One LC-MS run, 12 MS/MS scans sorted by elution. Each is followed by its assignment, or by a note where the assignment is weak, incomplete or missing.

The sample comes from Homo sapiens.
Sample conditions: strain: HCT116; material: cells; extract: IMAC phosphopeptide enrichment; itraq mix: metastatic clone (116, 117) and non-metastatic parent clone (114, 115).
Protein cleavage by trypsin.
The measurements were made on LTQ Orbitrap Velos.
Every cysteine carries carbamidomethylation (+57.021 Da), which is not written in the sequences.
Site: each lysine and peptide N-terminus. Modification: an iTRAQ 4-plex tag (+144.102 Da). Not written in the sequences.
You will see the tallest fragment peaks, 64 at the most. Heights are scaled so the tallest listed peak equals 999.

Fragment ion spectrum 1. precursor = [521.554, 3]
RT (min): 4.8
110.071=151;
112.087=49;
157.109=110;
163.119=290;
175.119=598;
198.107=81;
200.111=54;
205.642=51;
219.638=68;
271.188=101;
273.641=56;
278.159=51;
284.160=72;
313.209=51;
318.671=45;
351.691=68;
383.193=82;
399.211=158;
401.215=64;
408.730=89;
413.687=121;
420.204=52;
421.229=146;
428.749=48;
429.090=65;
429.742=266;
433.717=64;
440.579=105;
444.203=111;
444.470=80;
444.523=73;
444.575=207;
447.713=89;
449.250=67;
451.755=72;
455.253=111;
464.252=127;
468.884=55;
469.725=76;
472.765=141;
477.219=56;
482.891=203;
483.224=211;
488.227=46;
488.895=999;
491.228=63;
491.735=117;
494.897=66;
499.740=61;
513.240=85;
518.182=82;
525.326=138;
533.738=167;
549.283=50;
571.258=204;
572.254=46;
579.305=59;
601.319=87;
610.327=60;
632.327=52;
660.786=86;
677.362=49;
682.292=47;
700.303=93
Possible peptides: none found

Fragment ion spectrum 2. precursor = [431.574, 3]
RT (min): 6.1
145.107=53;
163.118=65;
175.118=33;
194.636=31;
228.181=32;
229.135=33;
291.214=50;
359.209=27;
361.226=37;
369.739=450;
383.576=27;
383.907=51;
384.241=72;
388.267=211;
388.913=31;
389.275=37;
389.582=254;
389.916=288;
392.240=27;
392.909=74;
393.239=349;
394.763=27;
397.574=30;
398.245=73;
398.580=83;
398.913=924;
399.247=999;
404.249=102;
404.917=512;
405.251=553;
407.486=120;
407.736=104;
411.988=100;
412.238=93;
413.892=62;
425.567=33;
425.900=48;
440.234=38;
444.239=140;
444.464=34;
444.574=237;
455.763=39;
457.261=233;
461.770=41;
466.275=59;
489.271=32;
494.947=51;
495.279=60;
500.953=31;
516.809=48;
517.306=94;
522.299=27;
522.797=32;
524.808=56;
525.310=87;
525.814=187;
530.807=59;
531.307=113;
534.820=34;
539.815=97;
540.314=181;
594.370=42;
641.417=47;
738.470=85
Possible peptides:
#1 SRS[Phospho]PPRPK [80%]
#2 something unlisted [20%]
Annotated peaks:
cleaved tag: 145.11
y(2)(2+): 194.64
b(3)-H3PO4(2+): 229.14
y(1): 291.21
y(5)-NH3(2+): 361.23
y(5)(2+): 369.74
y(2): 388.27
y(2) 13C: 389.28
precursor-H3PO4(3+): 398.91
precursor-H3PO4(3+) 13C: 399.25
precursor-H2O(3+): 425.57
precursor-NH3(3+): 425.90
y(6)-H2O(2+): 444.24
b(3)-H3PO4: 457.26
y(4): 641.42
y(5): 738.47

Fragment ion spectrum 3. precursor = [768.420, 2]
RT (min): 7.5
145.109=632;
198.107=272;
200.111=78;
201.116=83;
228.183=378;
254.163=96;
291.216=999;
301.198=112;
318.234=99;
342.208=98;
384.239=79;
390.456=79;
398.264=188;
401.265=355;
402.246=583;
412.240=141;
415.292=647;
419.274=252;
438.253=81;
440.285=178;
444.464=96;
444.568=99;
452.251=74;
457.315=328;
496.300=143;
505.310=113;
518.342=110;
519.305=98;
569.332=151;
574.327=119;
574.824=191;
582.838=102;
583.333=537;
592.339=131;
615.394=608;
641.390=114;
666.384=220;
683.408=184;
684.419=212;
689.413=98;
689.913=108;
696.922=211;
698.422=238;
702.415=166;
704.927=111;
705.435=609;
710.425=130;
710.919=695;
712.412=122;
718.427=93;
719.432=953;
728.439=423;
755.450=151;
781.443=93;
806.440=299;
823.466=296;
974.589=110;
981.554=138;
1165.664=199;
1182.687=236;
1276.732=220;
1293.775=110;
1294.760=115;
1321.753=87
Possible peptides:
#1 RRPEAS[Phospho]PVQK [99%]
PTMs: phosphorylation on S6; Elemental formula: C57[13C]6H111N20[15N]2O20P; From protein: MAP7 domain-containing protein 1 (MAP7D1, Q3KQU3); Stretches of unproven order: R1-R2, P3-E4, A5-S6
Annotated peaks:
cleaved tag: 145.11
y(1): 291.22
y(2)-H2O: 401.27
y(2)-NH3: 402.25
b(6)-H3PO4(2+): 412.24
y(2): 419.27
b(2)-NH3: 440.29
b(2): 457.32
y(3): 518.34
y(9)-H3PO4(2+): 569.33
b(9)-H3PO4(2+): 574.33
y(4): 615.39
b(4)-NH3: 666.38
b(4): 683.41
y(5)-H3PO4: 684.42
precursor-H3PO4(2+): 719.43
y(6)-H3PO4: 755.45
b(6)-H3PO4: 823.47
y(8)-H3PO4: 981.55

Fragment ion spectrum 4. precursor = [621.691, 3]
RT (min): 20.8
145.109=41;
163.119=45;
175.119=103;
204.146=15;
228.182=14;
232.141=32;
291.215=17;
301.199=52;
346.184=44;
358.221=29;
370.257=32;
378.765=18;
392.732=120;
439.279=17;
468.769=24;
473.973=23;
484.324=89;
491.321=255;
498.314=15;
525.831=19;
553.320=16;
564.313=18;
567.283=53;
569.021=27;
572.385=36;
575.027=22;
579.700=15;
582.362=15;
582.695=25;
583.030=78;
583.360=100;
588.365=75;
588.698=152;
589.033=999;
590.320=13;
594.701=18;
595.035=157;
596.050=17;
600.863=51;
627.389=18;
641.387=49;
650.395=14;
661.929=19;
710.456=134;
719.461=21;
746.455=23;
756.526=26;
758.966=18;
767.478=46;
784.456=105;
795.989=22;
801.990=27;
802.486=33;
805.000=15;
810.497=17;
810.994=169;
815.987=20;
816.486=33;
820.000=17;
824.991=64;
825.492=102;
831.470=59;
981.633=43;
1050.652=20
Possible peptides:
#1 SNPKS[Phospho]PQKPIVR [98%]
PTMs: phosphorylation on S5; Elemental formula: C71[13C]9H140N22[15N]3O23P; From protein: Serine/threonine-protein kinase B-raf (BRAF, P15056); Stretches of unproven order: P3-K4, P6-Q7, P9-V11
Annotated peaks:
cleaved tag: 145.11
y(1): 175.12
a(1): 204.15
b(1): 232.14
b(2): 346.18
b(4)(2+): 358.22
PK internal: 370.26
y(5)(2+): 378.77
b(5)-H3PO4(2+): 392.73
y(4): 484.32
y(7)(2+): 491.32
PQK internal: 498.31
y(8)-H3PO4(2+): 525.83
precursor-H3PO4(3+): 589.03
b(8)-H3PO4(2+): 641.39
y(9)-H3PO4(2+): 661.93
y(10)-H3PO4(2+): 710.46
b(10)-H3PO4(2+): 746.46
y(5): 756.53
y(11)-H3PO4(2+): 767.48
b(5)-H3PO4: 784.46
b(11)-H3PO4(2+): 795.99
y(7): 981.63
y(8)-H3PO4: 1050.65

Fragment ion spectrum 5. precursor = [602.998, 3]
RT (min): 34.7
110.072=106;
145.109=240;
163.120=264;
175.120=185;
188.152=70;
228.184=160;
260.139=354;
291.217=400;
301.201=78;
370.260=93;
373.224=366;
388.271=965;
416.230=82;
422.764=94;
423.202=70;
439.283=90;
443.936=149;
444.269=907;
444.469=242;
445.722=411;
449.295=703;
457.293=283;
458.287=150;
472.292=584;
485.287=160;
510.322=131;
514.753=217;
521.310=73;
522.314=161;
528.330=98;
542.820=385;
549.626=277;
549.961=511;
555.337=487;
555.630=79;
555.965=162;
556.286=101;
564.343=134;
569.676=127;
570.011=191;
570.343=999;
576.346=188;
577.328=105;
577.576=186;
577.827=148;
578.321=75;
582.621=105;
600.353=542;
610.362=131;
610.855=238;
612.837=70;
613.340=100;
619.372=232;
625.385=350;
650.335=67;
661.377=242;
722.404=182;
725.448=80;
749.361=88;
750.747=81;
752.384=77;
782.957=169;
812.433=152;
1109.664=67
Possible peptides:
#1 DLVQPDKPAS[Phospho]PK [98%]
PTMs: phosphorylation on S10; Elemental formula: C69[13C]9H132N18[15N]3O25P; From protein: Zinc finger CCCH domain-containing protein 14 (ZC3H14, Q6PJT7); Stretches of unproven order: P5-D6, P8-S10
Annotated peaks:
cleaved tag: 145.11
b(1): 260.14
y(1): 291.22
y(2)-H2O: 370.26
b(2): 373.22
y(2): 388.27
y(6)-H3PO4(2+): 449.30
y(3)-H3PO4: 457.29
b(3): 472.29
PDK internal: 485.29
y(4)-H3PO4: 528.33
b(7)(2+): 542.82
y(8)-H3PO4(2+): 555.34
precursor-H3PO4(3+): 570.34
b(4): 600.35
QPDK internal: 613.34
y(9)-H3PO4(2+): 619.37
y(5)-H3PO4: 625.39
b(10)-H3PO4(2+): 661.38
y(11)-H3PO4(2+): 725.45
b(6): 812.43
y(8)-H3PO4: 1109.66

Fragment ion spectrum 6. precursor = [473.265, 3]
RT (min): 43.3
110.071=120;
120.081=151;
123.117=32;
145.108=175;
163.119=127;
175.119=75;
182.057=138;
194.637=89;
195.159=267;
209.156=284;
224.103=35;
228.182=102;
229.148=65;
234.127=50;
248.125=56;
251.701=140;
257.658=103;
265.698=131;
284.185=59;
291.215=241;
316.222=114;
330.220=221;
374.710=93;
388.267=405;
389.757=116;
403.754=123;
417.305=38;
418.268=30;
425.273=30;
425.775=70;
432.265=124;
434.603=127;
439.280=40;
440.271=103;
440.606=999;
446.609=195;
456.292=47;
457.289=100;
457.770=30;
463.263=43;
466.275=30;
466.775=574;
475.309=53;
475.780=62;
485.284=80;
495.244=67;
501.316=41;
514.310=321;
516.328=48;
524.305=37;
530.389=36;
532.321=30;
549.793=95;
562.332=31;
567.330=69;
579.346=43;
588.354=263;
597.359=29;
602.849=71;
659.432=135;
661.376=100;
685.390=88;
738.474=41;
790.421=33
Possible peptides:
#1 KLEFGS[Phospho]PK [85%]
#2 something unlisted [15%]
PTMs: phosphorylation on S6; Elemental formula: C54[13C]9H105N13[15N]3O18P; From protein: Protein phosphatase Slingshot homolog 1 (SSH1, Q8WYL5); Stretches of unproven order: none
Annotated peaks:
imm. F: 120.08
cleaved tag: 145.11
y(2)(2+): 194.64
b(1)(2+): 209.16
y(3)-H3PO4(2+): 229.15
y(4)-H3PO4(2+): 257.66
b(2)(2+): 265.70
y(1): 291.22
b(3)(2+): 330.22
y(2): 388.27
b(4)(2+): 403.75
b(1): 417.31
b(5)(2+): 432.27
precursor-H3PO4(3+): 440.61
y(3)-H3PO4: 457.29
b(6)-H3PO4(2+): 466.78
y(4)-H3PO4: 514.31
b(2): 530.39
b(3): 659.43
y(5)-H3PO4: 661.38
y(6)-H3PO4: 790.42

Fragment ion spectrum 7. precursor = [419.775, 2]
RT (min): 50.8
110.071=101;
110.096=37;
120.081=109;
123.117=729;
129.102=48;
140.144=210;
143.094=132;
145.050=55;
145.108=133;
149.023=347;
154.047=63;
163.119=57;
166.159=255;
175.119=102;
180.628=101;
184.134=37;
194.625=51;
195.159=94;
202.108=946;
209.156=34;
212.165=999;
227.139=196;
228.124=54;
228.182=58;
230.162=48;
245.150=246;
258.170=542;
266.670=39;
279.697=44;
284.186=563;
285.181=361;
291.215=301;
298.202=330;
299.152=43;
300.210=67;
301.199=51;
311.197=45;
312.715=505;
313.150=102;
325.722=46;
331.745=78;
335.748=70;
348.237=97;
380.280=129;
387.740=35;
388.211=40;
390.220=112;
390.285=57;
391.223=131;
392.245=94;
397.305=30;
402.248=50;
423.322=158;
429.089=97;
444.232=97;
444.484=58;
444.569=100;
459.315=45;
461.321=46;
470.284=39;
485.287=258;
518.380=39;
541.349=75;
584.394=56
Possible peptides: no reliable match

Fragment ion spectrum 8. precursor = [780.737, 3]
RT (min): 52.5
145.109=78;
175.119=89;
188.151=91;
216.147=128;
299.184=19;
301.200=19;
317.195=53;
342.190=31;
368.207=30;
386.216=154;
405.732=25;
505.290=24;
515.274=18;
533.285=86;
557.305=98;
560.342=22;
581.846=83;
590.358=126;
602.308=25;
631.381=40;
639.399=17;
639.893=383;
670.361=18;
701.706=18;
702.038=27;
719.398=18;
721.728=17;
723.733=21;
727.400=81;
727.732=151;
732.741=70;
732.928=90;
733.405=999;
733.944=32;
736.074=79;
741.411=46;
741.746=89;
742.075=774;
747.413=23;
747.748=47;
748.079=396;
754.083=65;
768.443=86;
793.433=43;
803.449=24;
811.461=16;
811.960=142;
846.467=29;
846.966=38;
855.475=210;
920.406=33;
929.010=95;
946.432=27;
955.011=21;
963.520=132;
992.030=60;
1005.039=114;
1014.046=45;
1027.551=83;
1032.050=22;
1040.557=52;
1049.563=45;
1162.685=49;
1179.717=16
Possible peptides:
#1 ATS[Phospho]FSSAGEVPKPRPPSTR [95%]
PTMs: phosphorylation on S3; Elemental formula: C93[13C]6H163N28[15N]2O33P; From protein: Zinc finger protein 185 (ZNF185, O15231); Stretches of unproven order: G8-E9, P11-K12, P13-R14, P15-T18
Annotated peaks:
cleaved tag: 145.11
y(1): 175.12
a(1): 188.15
b(1): 216.15
b(2)-H2O: 299.18
b(2): 317.20
b(3)-H3PO4: 386.22
y(7)(2+): 405.73
b(4)-H3PO4: 533.29
y(5): 557.31
y(9)-NH3(2+): 581.85
y(9)(2+): 590.36
y(10)-NH3(2+): 631.38
y(10)(2+): 639.89
y(12)(2+): 732.93
precursor-H3PO4(3+): 748.08
y(13)(2+): 768.44
y(7)-NH3: 793.43
y(14)-NH3(2+): 803.45
y(14)(2+): 811.96
y(15)-H2O(2+): 846.47
y(15)-NH3(2+): 846.97
y(15)(2+): 855.48
y(16)(2+): 929.01
y(17)-H3PO4(2+): 963.52
y(18)-H3PO4(2+): 1014.05
y(9)-NH3: 1162.69
y(9): 1179.72

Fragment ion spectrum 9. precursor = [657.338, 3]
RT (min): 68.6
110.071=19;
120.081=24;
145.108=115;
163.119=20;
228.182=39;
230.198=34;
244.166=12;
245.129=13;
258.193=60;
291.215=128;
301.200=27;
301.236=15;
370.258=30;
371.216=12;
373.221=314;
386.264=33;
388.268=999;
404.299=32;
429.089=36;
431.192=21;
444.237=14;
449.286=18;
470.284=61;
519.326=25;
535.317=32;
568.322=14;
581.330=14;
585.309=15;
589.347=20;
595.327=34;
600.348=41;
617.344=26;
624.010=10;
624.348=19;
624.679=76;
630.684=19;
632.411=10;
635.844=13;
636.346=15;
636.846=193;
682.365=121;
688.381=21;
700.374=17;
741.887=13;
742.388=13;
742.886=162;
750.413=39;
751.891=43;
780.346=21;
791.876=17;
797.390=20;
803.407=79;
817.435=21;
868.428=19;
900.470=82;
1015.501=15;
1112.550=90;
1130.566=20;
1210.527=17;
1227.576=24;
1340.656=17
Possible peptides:
#1 LDPFADGGKT[Phospho]PDPK [98%]
PTMs: phosphorylation on T10; Elemental formula: C77[13C]9H137N19[15N]3O28P; From protein: Splicing factor 3B subunit 1 (SF3B1, O75533); Stretches of unproven order: P3-F4, G7-K9, P11-D12
Annotated peaks:
imm. F: 120.08
cleaved tag: 145.11
a(1): 230.20
PF internal: 245.13
b(1): 258.19
y(1): 291.22
y(2)-H2O: 370.26
b(2): 373.22
y(2): 388.27
DPFA internal: 431.19
y(8)-H3PO4(2+): 535.32
a(4): 589.35
b(9)(2+): 595.33
y(4): 600.35
b(4): 617.34
precursor-H3PO4(3+): 624.68
b(10)-H3PO4(2+): 636.85
b(5): 688.38
b(12)-H3PO4(2+): 742.89
y(12)-H3PO4(2+): 750.41
b(12)(2+): 791.88
b(6): 803.41

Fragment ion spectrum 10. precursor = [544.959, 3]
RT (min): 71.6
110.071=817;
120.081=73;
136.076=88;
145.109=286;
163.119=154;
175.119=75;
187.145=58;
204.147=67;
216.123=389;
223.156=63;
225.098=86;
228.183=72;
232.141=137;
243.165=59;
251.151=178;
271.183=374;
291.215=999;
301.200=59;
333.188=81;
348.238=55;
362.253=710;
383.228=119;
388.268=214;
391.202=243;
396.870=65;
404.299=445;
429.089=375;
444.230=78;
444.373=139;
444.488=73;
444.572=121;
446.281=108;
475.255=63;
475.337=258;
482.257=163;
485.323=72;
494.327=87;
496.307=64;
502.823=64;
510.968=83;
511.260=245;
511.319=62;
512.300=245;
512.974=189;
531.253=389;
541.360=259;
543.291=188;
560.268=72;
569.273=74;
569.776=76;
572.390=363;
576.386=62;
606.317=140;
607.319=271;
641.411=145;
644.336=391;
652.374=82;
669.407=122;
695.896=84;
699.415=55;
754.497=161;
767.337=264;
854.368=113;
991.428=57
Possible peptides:
#1 SPSDLHIS[Phospho]PLAK [98%]
PTMs: phosphorylation on S8; Elemental formula: C64[13C]6H118N17[15N]2O23P; From protein: Protein Wiz (WIZ, O95785); Stretches of unproven order: P2-D4, I7-S8
Annotated peaks:
imm. H: 110.07
cleaved tag: 145.11
a(1): 204.15
LH-CO internal: 223.16
b(1): 232.14
LH internal: 251.15
y(1): 291.22
a(2): 301.20
y(2): 362.25
b(6)(2+): 391.20
y(7)-H3PO4(2+): 446.28
y(3): 475.34
b(8)-H3PO4(2+): 482.26
y(8)-H3PO4(2+): 502.82
precursor-H3PO4(3+): 512.30
b(4): 531.25
y(4): 572.39
y(5)-H3PO4: 641.41
b(5): 644.34
y(11)-H3PO4(2+): 652.37
y(6)-H3PO4: 754.50

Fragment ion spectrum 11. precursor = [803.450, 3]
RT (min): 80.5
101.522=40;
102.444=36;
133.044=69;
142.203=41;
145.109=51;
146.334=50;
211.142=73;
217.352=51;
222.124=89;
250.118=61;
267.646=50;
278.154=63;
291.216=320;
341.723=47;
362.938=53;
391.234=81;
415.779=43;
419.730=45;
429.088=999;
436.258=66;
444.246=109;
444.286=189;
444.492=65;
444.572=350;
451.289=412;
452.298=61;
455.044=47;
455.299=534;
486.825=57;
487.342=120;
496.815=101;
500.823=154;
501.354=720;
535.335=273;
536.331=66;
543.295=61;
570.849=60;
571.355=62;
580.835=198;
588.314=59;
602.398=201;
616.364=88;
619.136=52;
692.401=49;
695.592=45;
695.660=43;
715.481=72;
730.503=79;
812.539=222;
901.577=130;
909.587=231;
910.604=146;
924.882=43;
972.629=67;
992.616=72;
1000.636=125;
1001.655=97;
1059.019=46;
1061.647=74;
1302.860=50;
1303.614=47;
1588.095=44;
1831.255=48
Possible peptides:
#1 KLTVNGVCAST[Phospho]PPLTPIK [90%]
#2 KLTVNGVCAS[Phospho]TPPLTPIK [5%]
PTMs: phosphorylation on T11; Elemental formula: C96[13C]9H183N25[15N]3O31PS; From protein: ERBB receptor feedback inhibitor 1 (ERRFI1, Q9UJM3); Stretches of unproven order: K1-V4, N5-G6, S10-T11, P16-I17
Annotated peaks (best match):
imm. C(cam): 133.04
cleaved tag: 145.11
PL internal: 211.14
y(1): 291.22
b(6)(2+): 451.29
y(7)(2+): 455.30
y(8)-H3PO4(2+): 496.82
b(7)(2+): 500.82
y(3): 501.35
b(8)(2+): 580.84
y(4): 602.40
b(9)(2+): 616.36
y(5): 715.48
b(4): 730.50
y(6): 812.54
b(6): 901.58
y(7): 909.59
y(7) 13C: 910.60
y(8)-H3PO4: 992.62
b(7): 1000.64
b(7) 13C: 1001.66

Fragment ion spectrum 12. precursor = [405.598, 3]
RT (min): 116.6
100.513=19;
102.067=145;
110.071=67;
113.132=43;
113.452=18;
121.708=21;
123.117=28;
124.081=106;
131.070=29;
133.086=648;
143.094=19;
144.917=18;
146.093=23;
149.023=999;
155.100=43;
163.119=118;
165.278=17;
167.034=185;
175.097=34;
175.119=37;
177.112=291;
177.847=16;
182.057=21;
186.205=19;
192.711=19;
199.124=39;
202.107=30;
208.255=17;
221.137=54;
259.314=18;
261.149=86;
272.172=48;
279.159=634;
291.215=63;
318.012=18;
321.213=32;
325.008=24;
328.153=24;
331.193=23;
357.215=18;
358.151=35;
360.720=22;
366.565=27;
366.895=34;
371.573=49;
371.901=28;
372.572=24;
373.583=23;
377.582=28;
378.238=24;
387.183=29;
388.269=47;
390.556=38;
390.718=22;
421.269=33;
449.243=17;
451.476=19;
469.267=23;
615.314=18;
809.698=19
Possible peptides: no confident match